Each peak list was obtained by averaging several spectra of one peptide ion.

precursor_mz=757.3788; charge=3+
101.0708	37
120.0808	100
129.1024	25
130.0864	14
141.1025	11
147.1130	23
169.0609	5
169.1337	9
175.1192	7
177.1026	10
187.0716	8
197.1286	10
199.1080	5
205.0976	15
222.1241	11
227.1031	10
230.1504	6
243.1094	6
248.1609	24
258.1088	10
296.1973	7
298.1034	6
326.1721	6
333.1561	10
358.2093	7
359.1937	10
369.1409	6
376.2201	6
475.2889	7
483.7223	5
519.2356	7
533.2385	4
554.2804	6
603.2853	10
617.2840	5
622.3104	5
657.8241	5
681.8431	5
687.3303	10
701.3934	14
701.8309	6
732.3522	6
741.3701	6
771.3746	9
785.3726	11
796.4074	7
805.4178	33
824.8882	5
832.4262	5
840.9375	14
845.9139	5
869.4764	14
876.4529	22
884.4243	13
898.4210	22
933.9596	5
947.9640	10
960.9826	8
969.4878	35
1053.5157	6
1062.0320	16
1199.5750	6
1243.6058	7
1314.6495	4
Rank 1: FGQGEAAPVVAPAPAPAPEVQTK with a potassium ion in place of a proton (+37.956 Da); the site is not settled (confidence 99%)
From protein: Outer membrane protein A (ompA, P0A910)
Location: 191-213
Protein's organism: Escherichia coli
Peak annotations:
mz,ion
147.11,y1 +K
248.16,y2 +T
376.22,y3 +Q
475.29,y4 +V
1243.61,y12
622.31,y12++
1314.65,y13 +A
657.82,y13++
805.42,y16++ +PVV
840.94,y17++ +A
876.45,y18++ +A
969.49,y20++ +GE
1062.03,y22++ +GQ
205.10,b2 +FG
333.16,b3 +Q
129.10,y1-H2O
130.09,y1-NH3
230.15,y2-H2O
358.21,y3-H2O
359.19,y3-NH3
796.41,y16-H2O++
832.43,y17-NH3++
960.98,y20-NH3++
1053.52,y22-NH3++
177.10,a2
169.06,GE-H2O internal
169.13,PV-CO internal
187.07,GE internal
197.13,PV internal
243.11,GQG internal
258.11,GEA internal
296.20,PVV internal
101.07,immonium Q
120.08,immonium F

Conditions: Source organism: Escherichia coli. MS/MS fragmentation: HCD.